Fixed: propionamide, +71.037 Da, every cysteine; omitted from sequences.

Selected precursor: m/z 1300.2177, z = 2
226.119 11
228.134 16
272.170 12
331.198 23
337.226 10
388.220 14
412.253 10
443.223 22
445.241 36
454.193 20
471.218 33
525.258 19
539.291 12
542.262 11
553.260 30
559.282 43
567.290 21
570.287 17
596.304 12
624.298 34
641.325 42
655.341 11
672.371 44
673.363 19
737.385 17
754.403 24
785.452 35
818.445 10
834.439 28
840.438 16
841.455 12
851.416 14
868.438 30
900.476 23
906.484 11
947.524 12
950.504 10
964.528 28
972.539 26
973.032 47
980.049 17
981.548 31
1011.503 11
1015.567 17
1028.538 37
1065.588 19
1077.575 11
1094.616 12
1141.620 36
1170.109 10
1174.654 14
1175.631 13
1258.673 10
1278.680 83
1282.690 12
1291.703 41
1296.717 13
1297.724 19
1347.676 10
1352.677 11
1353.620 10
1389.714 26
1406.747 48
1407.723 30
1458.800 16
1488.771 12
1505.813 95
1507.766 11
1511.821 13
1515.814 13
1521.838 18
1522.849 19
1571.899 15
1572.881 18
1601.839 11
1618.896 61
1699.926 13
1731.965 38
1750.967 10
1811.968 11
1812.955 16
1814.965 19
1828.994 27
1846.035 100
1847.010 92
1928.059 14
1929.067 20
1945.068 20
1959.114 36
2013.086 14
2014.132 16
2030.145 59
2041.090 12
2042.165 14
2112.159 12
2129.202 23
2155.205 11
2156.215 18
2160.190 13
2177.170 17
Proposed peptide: GADNLVAINLIVQHIQDILNGGPSK
ID confidence: near certain, 99%
Close rivals: none found
Elemental formula: C114H191N33O36 | Monoisotopic mass: 2598.4129 Da | Precursor error: +3.0 ppm | Backbone bonds with an ion: 18 of 24 | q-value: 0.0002 | Taxon: Homo sapiens | Measured neutral mass: 2598.421 Da | Stretches of unproven order: G1-L5, P23-K25
Explained peaks:
228.134: int NL
331.198: y3
388.220: y4
412.253: int AINL
443.223: a5
445.241: y5
454.193: b5-NH3
471.218: b5
542.262: y6-NH3
553.260: b6-NH3
559.282: y6
570.287: b6
624.298: b7-NH3
641.325: b7
655.341: y7-NH3
672.371: y7
737.385: b8-NH3
754.403: b8
785.452: y8
851.416: b9-NH3
868.438: b9
900.476: y9
964.528: b18 2+
980.049: y18 2+
981.548: b10
1011.503: y10-NH3
1015.567: y19 2+
1028.538: y10
1077.575: b11-NH3
1094.616: b11
1141.620: y11
1174.654: b23-H2O 2+
1278.680: y12
1291.703: precursor-NH3 2+
1389.714: y13-NH3
1406.747: y13
1458.800: b14
1488.771: y14-NH3
1505.813: y14
1571.899: b15
1601.839: y15-NH3
1618.896: y15
1699.926: b16
1731.965: y16
1814.965: b17
1828.994: y17-NH3
1846.035: y17
1928.059: b18
1929.067: b18 M+1
1959.114: y18
2013.086: y19-NH3
2030.145: y19
2112.159: y20-NH3
2129.202: y20
2155.205: b20
2156.215: b20 M+1

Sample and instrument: The biological source of the sample is Homo sapiens. Sample details: material: anti-Flag immunoprecipitate from whole-cell lysate; extract: Flag affinity pull-down, SDS-PAGE gel bands. Digestion enzyme: trypsin. Fragment spectra were generated by HCD and measured on Q Exactive HF.